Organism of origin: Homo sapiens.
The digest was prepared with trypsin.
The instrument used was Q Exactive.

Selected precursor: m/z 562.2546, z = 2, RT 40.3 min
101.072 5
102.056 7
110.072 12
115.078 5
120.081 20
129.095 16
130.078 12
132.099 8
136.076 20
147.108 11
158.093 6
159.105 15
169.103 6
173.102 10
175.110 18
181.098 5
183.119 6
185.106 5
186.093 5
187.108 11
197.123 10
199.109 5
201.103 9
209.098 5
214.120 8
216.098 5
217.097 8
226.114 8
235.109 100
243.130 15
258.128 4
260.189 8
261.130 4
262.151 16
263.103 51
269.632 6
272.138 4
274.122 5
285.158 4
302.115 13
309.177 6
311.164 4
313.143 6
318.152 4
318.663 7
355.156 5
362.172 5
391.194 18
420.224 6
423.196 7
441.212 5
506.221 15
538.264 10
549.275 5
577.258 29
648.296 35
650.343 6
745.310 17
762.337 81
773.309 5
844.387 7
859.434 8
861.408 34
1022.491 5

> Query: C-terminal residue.
Arginine, written R.

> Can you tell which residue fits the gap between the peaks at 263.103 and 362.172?
gap=99.069; residue=valine (V); residue mass=99.068

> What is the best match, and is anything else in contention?
DFVNAADESR - 99%

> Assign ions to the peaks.
immonium E 102.056
immonium F 120.081
y1-NH3+ 158.093
internal VN 214.120
a2+ 235.109
y2+ 262.151
b2+ 263.103
internal VNA 285.158
b3+ 362.172
y3+ 391.194
y4+ 506.221
y5+ 577.258
y6+ 648.296
y7-NH3+ 745.310
y7+ 762.337
y8-NH3+ 844.387
y8+ 861.408